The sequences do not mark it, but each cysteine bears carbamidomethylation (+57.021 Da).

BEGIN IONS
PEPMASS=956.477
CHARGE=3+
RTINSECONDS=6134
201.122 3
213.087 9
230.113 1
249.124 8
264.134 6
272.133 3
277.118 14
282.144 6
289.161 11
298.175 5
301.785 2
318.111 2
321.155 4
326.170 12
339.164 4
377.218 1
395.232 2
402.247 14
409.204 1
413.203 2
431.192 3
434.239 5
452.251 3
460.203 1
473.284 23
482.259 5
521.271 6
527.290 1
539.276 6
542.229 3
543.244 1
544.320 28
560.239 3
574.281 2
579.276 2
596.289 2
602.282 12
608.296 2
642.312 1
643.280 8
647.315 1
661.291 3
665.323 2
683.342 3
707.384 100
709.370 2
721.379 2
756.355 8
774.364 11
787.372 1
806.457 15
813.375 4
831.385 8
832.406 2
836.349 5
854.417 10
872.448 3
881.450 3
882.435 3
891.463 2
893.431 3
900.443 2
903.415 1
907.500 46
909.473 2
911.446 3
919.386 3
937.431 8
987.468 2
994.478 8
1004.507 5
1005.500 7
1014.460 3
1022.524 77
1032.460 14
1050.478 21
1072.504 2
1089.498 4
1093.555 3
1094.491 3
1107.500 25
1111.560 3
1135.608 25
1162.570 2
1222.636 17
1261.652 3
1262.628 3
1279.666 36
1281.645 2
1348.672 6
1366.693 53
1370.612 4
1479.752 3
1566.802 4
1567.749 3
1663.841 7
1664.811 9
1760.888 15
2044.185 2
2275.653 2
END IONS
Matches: {"FEPDISM[Oxidation]TLGPPSLSGSLDTVYAALNR": 0.99}
Formula: C126H199N31O43S; Intensity explained: 79%; Backbone bonds with an ion: 19 of 26; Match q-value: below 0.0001; Protein: LAA1-like C-terminal TPR repeats domain-containing protein (SMACR_01948, A0A8S8ZKV3); Location: 1528-1554; Measured neutral mass: 2866.409 Da
Annotation: 201.122 int. IS, 213.087 int. PD, 249.124 a2, 264.134 int. PPS-18, 272.133 y2-17, 277.118 b2, 282.144 int. PPS, 289.161 y2, 298.175 int. PSL, 326.170 int. PDI, 339.164 int. GPPS, 402.247 y3, 413.203 int. PDIS, 473.284 y4, 482.259 int. PPSLS, 527.290 y5-17, 544.320 y5, 560.239 int. PDISM[Oxidation], 602.282 b5, 707.384 y6, 806.457 y7, 836.349 b7, 872.448 y17-17^2, 907.500 y8, 909.473 y18^2, 919.386 b8-18, 1004.507 y9-18, 1005.500 y9-17, 1022.524 y9, 1032.460 b9-18, 1050.478 b9, 1089.498 b10-18, 1107.500 b10, 1135.608 y10, 1222.636 y11, 1261.652 y12-18, 1262.628 y12-17, 1279.666 y12, 1348.672 y13-18, 1366.693 y13, 1370.612 b13-18, 1566.802 y15, 1663.841 y16, 1760.888 y17

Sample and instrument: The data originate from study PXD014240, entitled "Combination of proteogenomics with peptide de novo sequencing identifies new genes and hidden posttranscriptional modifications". Sampled organism(s): Sordaria macrospora. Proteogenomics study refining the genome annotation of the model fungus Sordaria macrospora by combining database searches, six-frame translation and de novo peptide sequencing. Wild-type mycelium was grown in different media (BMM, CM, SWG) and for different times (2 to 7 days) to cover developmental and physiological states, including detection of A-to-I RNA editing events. Recorded for this sample: strain: R19027 (wild type); genotype: wild type; genome: PRJNA391581; material: mycelium; time: 7 days; medium: BMM liquid medium; method: trypsin digestion, pH 8. Proteins were subjected to digestion with trypsin.